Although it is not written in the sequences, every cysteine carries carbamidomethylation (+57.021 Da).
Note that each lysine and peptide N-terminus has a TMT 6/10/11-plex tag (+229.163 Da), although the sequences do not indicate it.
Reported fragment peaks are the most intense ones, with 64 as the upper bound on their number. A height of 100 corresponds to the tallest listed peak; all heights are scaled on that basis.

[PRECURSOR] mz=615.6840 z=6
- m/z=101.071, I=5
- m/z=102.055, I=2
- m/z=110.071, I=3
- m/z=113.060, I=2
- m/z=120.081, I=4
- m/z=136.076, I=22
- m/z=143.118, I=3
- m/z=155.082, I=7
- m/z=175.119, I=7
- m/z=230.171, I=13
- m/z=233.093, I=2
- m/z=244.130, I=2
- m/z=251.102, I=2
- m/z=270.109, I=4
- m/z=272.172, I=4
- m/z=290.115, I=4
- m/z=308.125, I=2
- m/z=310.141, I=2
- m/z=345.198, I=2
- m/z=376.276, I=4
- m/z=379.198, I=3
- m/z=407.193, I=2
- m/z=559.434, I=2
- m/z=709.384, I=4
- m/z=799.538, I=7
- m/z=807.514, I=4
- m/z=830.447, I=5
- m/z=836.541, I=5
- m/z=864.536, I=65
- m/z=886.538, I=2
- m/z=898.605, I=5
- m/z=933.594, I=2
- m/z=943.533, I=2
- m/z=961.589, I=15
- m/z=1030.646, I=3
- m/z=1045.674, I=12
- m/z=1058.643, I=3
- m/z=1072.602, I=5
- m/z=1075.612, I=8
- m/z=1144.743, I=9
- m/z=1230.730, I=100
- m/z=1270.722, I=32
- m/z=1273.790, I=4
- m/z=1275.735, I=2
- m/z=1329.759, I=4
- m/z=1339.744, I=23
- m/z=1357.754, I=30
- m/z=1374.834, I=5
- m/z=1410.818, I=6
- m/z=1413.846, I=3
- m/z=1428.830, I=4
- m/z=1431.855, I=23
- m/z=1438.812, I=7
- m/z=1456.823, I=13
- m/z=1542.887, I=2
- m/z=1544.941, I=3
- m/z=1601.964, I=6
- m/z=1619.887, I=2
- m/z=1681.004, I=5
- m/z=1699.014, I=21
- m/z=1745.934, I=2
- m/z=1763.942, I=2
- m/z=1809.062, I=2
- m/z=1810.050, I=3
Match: KYGGPPPDSVYSGVQPGIGTEVFVGKIPR
Estimated confidence: high
Other candidates: none
Modifications: only the fixed ones | Chemical formula: C162[13C]12H273N38[15N]3O46 | Calculated monoisotopic mass: 3688.0597 Da | Error: +0.2 ppm | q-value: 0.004 | Organism: Homo sapiens | Residues whose order the peaks leave open: K1-G3, P7-D8, S12-G13, V14-Q15, G25-I27
Peak annotations:
101.071	imm. Q
102.055	imm. E
120.081	imm. F
136.076	imm. Y
155.082	GP internal
175.119	y1
230.171	whole tag
233.093	YS-H2O internal
244.130	SGV internal
251.102	YS internal
272.172	y2
290.115	YSG-H2O internal
308.125	YSG internal
310.141	PPD internal
407.193	PPPD internal
559.434	a1
799.538	y5
807.514	b3
836.541	a4
864.536	b4
898.605	y6
933.594	a5
961.589	b5
1030.646	a6
1045.674	y7
1058.643	b6
1144.743	y8
1270.722	b8
1273.790	y9
1329.759	a9
1339.744	b9-H2O
1357.754	b9
1374.834	y10
1413.846	y11-H2O
1428.830	a10
1431.855	y11
1438.812	b10-H2O
1456.823	b10
1544.941	y12
1601.964	y13
1619.887	b11
1681.004	y14-H2O
1699.014	y14
1745.934	b13-H2O
1763.942	b13
1809.062	y15-H2O
1810.050	y15-NH3

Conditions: The analysed material came from Homo sapiens. Recorded for this sample: strain: iPSC line with NKX2-1 GFP and SFTPC tdTomato reporters; material: iPSC-derived alveolar epithelial type 2 cells; genotype: doxycycline-inducible KRAS G12D in AAVS1; extract: whole proteome; tmt mix: doxycycline vs vehicle. Proteins were proteolysed with trypsin. Source instrument: Q Exactive HF-X. Fragment m/z values are singly charged equivalents where a charge could be assigned, and as recorded otherwise.